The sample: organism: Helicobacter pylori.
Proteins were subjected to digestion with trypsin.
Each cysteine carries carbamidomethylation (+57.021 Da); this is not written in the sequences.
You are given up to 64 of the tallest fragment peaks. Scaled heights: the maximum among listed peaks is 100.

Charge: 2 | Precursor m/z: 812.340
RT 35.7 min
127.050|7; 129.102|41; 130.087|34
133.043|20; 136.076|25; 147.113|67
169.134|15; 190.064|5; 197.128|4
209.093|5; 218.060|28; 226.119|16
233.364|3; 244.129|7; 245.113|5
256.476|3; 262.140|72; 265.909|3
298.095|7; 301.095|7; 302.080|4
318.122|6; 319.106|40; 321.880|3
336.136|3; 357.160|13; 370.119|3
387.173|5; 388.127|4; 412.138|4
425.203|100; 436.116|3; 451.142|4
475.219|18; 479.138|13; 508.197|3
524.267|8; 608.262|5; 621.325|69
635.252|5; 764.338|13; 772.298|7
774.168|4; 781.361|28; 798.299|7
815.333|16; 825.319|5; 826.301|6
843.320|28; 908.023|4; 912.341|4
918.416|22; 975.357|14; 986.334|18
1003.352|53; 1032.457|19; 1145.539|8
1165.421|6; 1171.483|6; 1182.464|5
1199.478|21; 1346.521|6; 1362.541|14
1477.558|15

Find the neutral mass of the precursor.
(m/z − 1.00728) × 2 = 1622.665 Da.

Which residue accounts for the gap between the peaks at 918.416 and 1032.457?
The match is asparagine (N): gap 114.041, residue mass 114.043.

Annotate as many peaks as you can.
147.113: y(1) +K
262.140: y(2) +D
425.203: y(3) +Y
524.267: y(4) +V
621.325: y(5) +P
781.361: y(6) +C
918.416: y(7) +H
1032.457: y(8) +N
1145.539: y(9) +L
218.060: b(2) +CG
319.106: b(3) +T
479.138: b(4) +C
843.320: b(7) +LNH
1003.352: b(8) +C
1199.478: b(10) +PV
1362.541: b(11) +Y
1477.558: b(12) +D
129.102: y(1)-18
130.087: y(1)-17
244.129: y(2)-18
245.113: y(2)-17
764.338: y(6)-17
301.095: b(3)-18
825.319: b(7)-18
826.301: b(7)-17
986.334: b(8)-17
1182.464: b(10)-17
133.043: a(1)
190.064: a(2)
451.142: a(4)
815.333: a(7)
975.357: a(8)
1171.483: a(10)
169.134: int PV-28
197.128: int PV
298.095: int HC
357.160: int CPV
412.138: int NHC
475.219: int PVYD
136.076: imm(Y)

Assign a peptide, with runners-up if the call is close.
CGTCLNHCPVYDK
Estimated confidence: 99%

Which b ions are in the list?
b2, b3, b4, b7, b8, b10, b11 and b12.

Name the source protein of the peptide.
Iron-sulfur cluster-binding protein (DD776_01115, A0A438W3E0, Helicobacter pylori), residues 317 to 329; the same sequence is also encoded elsewhere (other genes: 36).

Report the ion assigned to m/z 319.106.
That peak, m/z 319.106, is b(3): the first 3 residues (CGT), charge 1+.

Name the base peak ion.
m/z 425.203 is y(3): the last 3 residues (YDK), charge 1+.